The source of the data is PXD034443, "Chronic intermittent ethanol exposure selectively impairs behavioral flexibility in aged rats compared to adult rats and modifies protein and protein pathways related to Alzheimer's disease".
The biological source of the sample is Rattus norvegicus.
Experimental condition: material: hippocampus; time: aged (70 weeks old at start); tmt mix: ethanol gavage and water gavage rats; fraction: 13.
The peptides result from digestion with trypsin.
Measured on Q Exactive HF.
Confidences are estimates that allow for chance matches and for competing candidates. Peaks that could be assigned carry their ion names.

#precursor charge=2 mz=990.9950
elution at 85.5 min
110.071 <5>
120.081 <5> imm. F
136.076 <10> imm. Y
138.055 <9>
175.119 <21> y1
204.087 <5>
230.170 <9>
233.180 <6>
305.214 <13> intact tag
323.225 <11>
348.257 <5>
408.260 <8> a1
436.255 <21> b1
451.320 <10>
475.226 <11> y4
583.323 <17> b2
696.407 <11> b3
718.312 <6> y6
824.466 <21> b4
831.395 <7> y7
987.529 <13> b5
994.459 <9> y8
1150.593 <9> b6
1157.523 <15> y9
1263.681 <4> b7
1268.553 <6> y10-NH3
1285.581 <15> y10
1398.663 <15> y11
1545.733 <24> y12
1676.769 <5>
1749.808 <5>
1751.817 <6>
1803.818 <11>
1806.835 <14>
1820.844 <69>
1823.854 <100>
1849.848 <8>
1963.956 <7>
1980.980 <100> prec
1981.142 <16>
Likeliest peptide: [+304.2071]-MFLQYYLNEQGDR 0.99
Modifications: a TMTpro tag on the N-terminus | Chemical formula: C83[13C]7H134N20[15N]2O26S | Calculated monoisotopic mass: 1979.9736 Da | Matched intensity: 55% | Bond coverage: 9 of 12 | Measured neutral mass: 1979.975 Da